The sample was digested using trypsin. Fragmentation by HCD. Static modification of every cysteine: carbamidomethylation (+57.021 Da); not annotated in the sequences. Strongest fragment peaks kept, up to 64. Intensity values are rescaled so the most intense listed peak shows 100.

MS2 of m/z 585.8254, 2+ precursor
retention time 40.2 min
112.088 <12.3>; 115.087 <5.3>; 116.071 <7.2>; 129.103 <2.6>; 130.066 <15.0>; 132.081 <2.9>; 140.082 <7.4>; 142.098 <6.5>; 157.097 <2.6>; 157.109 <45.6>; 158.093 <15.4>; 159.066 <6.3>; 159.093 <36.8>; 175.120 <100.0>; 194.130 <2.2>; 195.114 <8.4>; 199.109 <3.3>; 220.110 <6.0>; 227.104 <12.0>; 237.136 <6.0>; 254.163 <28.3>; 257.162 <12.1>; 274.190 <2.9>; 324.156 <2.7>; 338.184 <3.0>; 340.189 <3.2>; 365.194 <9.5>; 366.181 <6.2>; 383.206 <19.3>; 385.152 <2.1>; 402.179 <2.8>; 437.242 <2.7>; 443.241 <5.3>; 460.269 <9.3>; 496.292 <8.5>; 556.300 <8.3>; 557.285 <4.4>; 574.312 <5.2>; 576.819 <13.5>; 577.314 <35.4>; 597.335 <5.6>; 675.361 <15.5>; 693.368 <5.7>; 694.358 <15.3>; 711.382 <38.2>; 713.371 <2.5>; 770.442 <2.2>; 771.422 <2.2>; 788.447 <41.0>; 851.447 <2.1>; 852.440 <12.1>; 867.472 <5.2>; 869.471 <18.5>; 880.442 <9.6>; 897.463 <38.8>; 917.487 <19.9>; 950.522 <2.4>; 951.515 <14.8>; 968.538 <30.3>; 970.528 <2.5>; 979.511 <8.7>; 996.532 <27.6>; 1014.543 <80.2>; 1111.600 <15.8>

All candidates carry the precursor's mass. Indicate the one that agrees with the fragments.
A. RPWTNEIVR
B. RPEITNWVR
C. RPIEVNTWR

B - RPEITNWVR. b and y ion matches: 7 for A, 16 for B and 8 for C.

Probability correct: 99%
Interpreted peaks: 112.088 = Imm-R-NH3 | 157.109 = y1-H2O | 158.093 = y1-NH3 | 159.093 = Imm-W | 175.120 = y1 | 199.109 = int. PE-CO | 227.104 = int. PE | 237.136 = b2-NH3 | 254.163 = b2 | 257.162 = y2-NH3 | 274.190 = y2 | 338.184 = y5++ | 340.189 = int. PEI | 365.194 = b3-H2O | 366.181 = b3-NH3 | 383.206 = b3 | 402.179 = int. TNW | 443.241 = y3-NH3 | 460.269 = y3 | 496.292 = b4 | 556.300 = y4-H2O | 557.285 = y4-NH3 | 574.312 = y4 | 576.819 = prec-H2O++ | 577.314 = prec-NH3++ | 597.335 = b5 | 675.361 = y5 | 693.368 = b6-H2O | 694.358 = b6-NH3 | 711.382 = b6 | 770.442 = y6-H2O | 771.422 = y6-NH3 | 788.447 = y6 | 869.471 = a7 | 880.442 = b7-NH3 | 897.463 = b7 | 917.487 = y7 | 968.538 = a8 | 979.511 = b8-NH3 | 996.532 = b8 | 1014.543 = y8